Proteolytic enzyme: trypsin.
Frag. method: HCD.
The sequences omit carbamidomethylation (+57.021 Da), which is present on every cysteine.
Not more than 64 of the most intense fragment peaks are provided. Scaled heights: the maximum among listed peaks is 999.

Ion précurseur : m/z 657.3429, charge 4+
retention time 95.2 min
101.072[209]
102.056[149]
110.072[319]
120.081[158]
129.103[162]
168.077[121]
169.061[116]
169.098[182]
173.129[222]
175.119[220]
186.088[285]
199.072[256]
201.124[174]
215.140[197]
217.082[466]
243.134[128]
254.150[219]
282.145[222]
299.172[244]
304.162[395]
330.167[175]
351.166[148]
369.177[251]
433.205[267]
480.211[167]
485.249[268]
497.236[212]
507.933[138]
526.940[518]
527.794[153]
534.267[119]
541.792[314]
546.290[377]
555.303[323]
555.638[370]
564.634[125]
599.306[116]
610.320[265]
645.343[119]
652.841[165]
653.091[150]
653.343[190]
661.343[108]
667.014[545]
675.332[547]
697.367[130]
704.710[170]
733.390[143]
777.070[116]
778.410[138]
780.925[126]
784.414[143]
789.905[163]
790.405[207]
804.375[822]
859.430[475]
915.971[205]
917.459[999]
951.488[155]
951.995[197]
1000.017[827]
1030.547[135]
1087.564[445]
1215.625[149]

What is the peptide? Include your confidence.
QGLSELPAIHDLHQGILEELEER
Assignment confidence: confident, 99%

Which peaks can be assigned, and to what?
175.12 y1 | 304.16 y2 | 433.21 y3 | 546.29 y4 | 675.33 y5 | 804.38 y6 | 917.46 y7 | 1030.55 y8 | 1087.56 y9 | 1215.63 y10 | 733.39 y12^2+ | 859.43 y14^2+ | 915.97 y15^2+ | 951.49 y16^2+ | 1000.02 y17^2+ | 667.01 y17^3+ | 704.71 y18^3+ | 186.09 b2 | 299.17 b3 | 599.31 y10-H2O^2+ | 168.08 b2-H2O | 169.06 b2-NH3 | 282.15 b3-NH3 | 369.18 b4-NH3 | 497.24 b5-H2O | 610.32 b6-H2O | 778.41 b8-H2O | 697.37 b13-H2O^2+ | 789.91 b15-H2O^2+ | 790.41 b15-NH3^2+ | 101.07 a1 | 652.84 precursor-H2O^4+ | 653.09 precursor-NH3^4+ | 169.10 internal PA | 173.13 internal LS-CO | 199.07 internal SE-H2O | 201.12 internal LS | 215.14 internal EL-CO | 217.08 internal SE | 243.13 internal EL | 330.17 internal LSE | 534.27 internal PAIHD | 102.06 E immonium | 110.07 H immonium | 653.34 precursor-NH3^4+ isotope | 952.00 y16^2+ isotope